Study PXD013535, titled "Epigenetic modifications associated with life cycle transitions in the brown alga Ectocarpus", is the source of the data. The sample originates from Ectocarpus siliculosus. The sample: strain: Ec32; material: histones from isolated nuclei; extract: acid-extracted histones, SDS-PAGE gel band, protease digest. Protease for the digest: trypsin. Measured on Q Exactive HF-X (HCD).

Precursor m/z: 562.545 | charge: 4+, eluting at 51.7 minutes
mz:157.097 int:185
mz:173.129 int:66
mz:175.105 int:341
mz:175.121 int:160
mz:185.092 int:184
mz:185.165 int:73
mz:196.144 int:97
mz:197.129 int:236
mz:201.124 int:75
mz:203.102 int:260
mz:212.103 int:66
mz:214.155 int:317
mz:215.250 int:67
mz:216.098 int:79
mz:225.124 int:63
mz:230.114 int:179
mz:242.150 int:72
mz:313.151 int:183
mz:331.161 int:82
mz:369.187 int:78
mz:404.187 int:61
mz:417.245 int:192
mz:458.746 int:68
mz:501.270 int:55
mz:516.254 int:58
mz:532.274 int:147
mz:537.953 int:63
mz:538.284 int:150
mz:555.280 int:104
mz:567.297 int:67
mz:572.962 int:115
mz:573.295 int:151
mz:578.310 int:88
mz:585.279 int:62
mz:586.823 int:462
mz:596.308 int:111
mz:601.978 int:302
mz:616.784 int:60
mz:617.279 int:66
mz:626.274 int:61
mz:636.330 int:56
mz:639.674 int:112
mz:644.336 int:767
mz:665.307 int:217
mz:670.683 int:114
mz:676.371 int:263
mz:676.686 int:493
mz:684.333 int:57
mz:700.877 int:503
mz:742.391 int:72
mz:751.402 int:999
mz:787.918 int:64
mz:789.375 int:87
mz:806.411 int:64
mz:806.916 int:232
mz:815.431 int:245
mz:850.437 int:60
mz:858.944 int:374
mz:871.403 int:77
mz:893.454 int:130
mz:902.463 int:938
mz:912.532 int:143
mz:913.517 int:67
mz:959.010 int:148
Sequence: TTQISSQTIDQKLRDDLER - 99%
Mods: none
Elemental formula: C92H159N29O36
Calculated mass: 2246.1503 Da
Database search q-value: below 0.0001
Protein match: 40S ribosomal protein S18 (Esi_0174_0006, D8LGL2)
Location: 135-153
Organism: Ectocarpus siliculosus
Order taken from the database: Q11-K12, L13-D15, L17-E18
Fragment ions:
mz:157.097 int:185 (none)
mz:173.129 int:66 (int. IS-CO)
mz:175.105 int:341 (a2)
mz:175.121 int:160 (y1)
mz:185.092 int:184 (b2-H2O)
mz:185.165 int:73 (none)
mz:196.144 int:97 (none)
mz:197.129 int:236 (none)
mz:201.124 int:75 (int. IS)
mz:203.102 int:260 (b2)
mz:212.103 int:66 (int. TQ-H2O)
mz:214.155 int:317 (int. QI-CO)
mz:215.250 int:67 (none)
mz:216.098 int:79 (int. SQ)
mz:225.124 int:63 (none)
mz:230.114 int:179 (int. TQ)
mz:242.150 int:72 (int. QI)
mz:313.151 int:183 (b3-H2O)
mz:331.161 int:82 (b3)
mz:369.187 int:78 (none)
mz:404.187 int:61 (none)
mz:417.245 int:192 (y3)
mz:458.746 int:68 (y7++)
mz:501.270 int:55 (y12+++)
mz:516.254 int:58 (none)
mz:532.274 int:147 (y4)
mz:537.953 int:63 (none)
mz:538.284 int:150 (none)
mz:555.280 int:104 (none)
mz:567.297 int:67 (none)
mz:572.962 int:115 (y14+++)
mz:573.295 int:151 (y14+++ M+1)
mz:578.310 int:88 (y9-NH3++)
mz:585.279 int:62 (none)
mz:586.823 int:462 (y9++)
mz:596.308 int:111 (none)
mz:601.978 int:302 (y15+++)
mz:616.784 int:60 (none)
mz:617.279 int:66 (none)
mz:626.274 int:61 (none)
mz:636.330 int:56 (none)
mz:639.674 int:112 (y16+++)
mz:644.336 int:767 (y10++)
mz:665.307 int:217 (none)
mz:670.683 int:114 (none)
mz:676.371 int:263 (none)
mz:676.686 int:493 (none)
mz:684.333 int:57 (none)
mz:700.877 int:503 (y11++)
mz:742.391 int:72 (y12-H2O++)
mz:751.402 int:999 (y12++)
mz:787.918 int:64 (none)
mz:789.375 int:87 (none)
mz:806.411 int:64 (none)
mz:806.916 int:232 (y13-NH3++)
mz:815.431 int:245 (y13++)
mz:850.437 int:60 (y14-NH3++)
mz:858.944 int:374 (y14++)
mz:871.403 int:77 (none)
mz:893.454 int:130 (y15-H2O++)
mz:902.463 int:938 (y15++)
mz:912.532 int:143 (none)
mz:913.517 int:67 (none)
mz:959.010 int:148 (y16++)